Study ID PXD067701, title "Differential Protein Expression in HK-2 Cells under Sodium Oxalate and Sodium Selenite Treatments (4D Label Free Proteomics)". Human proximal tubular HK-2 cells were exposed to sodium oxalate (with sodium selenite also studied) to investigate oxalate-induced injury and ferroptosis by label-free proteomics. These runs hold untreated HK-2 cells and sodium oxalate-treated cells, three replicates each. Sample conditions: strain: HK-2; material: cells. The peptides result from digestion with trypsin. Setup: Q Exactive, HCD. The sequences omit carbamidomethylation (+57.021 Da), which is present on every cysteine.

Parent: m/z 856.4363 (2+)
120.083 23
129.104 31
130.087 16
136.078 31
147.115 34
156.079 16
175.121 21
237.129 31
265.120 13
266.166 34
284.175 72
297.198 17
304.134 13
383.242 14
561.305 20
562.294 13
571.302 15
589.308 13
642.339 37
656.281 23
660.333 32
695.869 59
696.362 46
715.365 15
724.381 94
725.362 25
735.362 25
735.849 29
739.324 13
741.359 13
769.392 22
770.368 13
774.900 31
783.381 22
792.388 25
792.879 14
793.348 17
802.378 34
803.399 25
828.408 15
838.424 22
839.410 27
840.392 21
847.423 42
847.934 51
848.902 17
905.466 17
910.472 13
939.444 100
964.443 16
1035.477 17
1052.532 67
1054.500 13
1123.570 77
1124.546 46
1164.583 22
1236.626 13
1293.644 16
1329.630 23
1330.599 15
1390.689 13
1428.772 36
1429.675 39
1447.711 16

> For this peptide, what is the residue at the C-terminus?
K (lysine).

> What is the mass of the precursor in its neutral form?
1710.858 Da, where the mass equals 2 times (m/z − 1.00728).

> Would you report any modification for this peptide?
No modifications to list.

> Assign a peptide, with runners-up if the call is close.
YTGPGLAIHCMQVHK
Conf.: 0.99
Also possible: none in contention

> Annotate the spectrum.
147.115	y1
284.175	y2
383.242	y3
642.339	y5
802.378	y6
939.444	y7
1052.532	y8
1123.570	y9
562.294	y9(2+)
1236.626	y10
1293.644	y11
1390.689	y12
695.869	y12(2+)
1447.711	y13
724.381	y13(2+)
774.900	y14(2+)
265.120	b2
589.308	b6
660.333	b7
910.472	b9
1329.630	b12
783.381	b14(2+)
129.104	y1-H2O
130.087	y1-NH3
266.166	y2-H2O
1035.477	y8-NH3
304.134	b3-H2O
571.302	b6-H2O
237.129	a2
561.305	a6
847.423	p-H2O(2+)
847.934	p-NH3(2+)
136.078	Y immonium

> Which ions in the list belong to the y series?
y1, y2, y3, y5, y6, y7, y8, y9, y10, y11, y12, y13 and y14.

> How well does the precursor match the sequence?
+14.4 ppm, based on a calculated m/z of 856.4240.